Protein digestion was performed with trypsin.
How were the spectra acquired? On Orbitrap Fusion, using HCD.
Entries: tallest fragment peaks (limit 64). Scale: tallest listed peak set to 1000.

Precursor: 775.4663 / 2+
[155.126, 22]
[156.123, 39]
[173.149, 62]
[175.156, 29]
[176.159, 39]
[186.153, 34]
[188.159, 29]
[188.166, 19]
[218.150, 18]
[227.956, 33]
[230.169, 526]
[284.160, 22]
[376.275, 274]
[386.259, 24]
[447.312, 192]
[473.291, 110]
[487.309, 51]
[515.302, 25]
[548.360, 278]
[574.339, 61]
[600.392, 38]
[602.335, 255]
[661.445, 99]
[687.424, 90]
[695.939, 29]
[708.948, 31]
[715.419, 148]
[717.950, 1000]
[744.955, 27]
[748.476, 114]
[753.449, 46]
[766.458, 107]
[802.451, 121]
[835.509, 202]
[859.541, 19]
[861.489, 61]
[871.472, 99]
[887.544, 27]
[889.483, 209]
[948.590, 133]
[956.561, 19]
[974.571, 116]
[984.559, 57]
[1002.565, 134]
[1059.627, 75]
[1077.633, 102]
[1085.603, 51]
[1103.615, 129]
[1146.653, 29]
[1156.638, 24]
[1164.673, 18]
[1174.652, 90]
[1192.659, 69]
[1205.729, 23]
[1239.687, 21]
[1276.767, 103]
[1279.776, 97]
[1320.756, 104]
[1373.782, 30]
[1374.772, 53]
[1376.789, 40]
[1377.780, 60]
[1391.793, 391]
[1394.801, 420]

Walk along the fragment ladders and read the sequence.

Precursor m/z 775.4663, charge 2+, neutral mass 1548.918 Da.

The y series goes from the C-terminus, and its starting value is water plus a proton (19.018):
y1 376.275: +357.257 = K(+229.16)
y2 447.312: +71.037 = A
y3 548.360: +101.048 = T
y4 661.445: +113.085 = L/I
y5 748.476: +87.031 = S
y6 835.509: +87.033 = S
y7 948.590: +113.081 = L/I
y8 1077.633: +129.043 = E
MH+ minus the last y ion: 472.29 = a gap consistent with D + K(+229.16)

b ladder as read from the N-terminus, with a proton (1.007) as the base:
b2 473.291: +472.284 = a gap consistent with D + K(+229.16)
b3 602.335: +129.044 = E
b4 715.419: +113.084 = L/I
b5 802.451: +87.032 = S
b6 889.483: +87.032 = S
b7 1002.565: +113.082 = L/I
b8 1103.615: +101.050 = T
b9 1174.652: +71.037 = A
From the last b ion to the whole peptide (MH+, less water): 357.26 = K(+229.16)

The steps fix {472.284}ELSSLTAK[+229.1629], where a mass stands for residues that they leave open. Any L could be I.

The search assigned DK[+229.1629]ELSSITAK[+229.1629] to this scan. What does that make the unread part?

DK[+229.1629] accounts for the 472.284 gap (calc. 472.285).
Total: 1548.913 Da calculated, 1548.918 Da from the precursor.

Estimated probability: 0.99
Labelled peaks: 230.169: whole tag, 376.275: y1, 447.312: y2, 473.291: b2, 487.309: int. K[+229.1629]E, 548.360: y3, 574.339: a3, 600.392: int. K[+229.1629]EL, 602.335: b3, 661.445: y4, 687.424: a4, 708.948: y9-18^2, 715.419: b4, 717.950: y9^2, 748.476: y5, 766.458: precursor-18^2, 802.451: b5, 835.509: y6, 861.489: a6, 871.472: b6-18, 889.483: b6, 948.590: y7, 974.571: a7, 984.559: b7-18, 1002.565: b7, 1059.627: y8-18, 1077.633: y8, 1085.603: b8-18, 1103.615: b8, 1146.653: a9, 1156.638: b9-18, 1174.652: b9